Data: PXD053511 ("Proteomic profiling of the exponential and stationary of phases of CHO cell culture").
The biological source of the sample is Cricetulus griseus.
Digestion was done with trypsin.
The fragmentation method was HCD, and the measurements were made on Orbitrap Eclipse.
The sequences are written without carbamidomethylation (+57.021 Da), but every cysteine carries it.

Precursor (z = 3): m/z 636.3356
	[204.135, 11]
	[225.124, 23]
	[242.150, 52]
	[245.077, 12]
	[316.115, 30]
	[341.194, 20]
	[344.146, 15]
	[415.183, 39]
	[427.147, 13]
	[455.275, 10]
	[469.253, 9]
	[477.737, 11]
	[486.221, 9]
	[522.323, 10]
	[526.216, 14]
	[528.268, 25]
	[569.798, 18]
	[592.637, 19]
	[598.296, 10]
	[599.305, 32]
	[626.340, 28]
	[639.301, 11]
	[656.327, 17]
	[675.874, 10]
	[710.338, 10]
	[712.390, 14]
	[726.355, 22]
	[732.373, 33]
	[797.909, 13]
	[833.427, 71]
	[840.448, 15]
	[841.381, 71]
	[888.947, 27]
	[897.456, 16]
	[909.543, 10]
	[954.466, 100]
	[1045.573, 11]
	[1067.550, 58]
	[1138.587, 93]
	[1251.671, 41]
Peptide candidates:
  IQADEVIAILDQEQHGK, high
Chemical formula: C82H135N23O29
Theoretical neutral mass: 1905.9796 Da
Precursor error: +2.8 ppm
Bonds covered: 14 of 16
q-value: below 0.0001
Protein's organism: Cricetulus griseus
Observed mass: 1905.985 Da
Order not fixed by the main ion series: D4-E5, G16-K17
What each peak is:
m/z 204.135: y2
m/z 225.124: b2-NH3
m/z 242.150: b2
m/z 245.077: int. DE
m/z 316.115: int. ADE
m/z 341.194: y3
m/z 344.146: int. DEV
m/z 415.183: int. ADEV
m/z 469.253: y4
m/z 477.737: y8(2+)
m/z 486.221: int. LDQE
m/z 569.798: y10(2+)
m/z 598.296: y5
m/z 626.340: y11(2+)
m/z 639.301: b6-NH3
m/z 656.327: b6
m/z 675.874: y12(2+)
m/z 726.355: y6
m/z 797.909: y14(2+)
m/z 833.427: y15(2+)
m/z 840.448: b8
m/z 841.381: y7
m/z 888.947: y16-NH3(2+)
m/z 897.456: y16(2+)
m/z 954.466: y8
m/z 1067.550: y9
m/z 1138.587: y10
m/z 1251.671: y11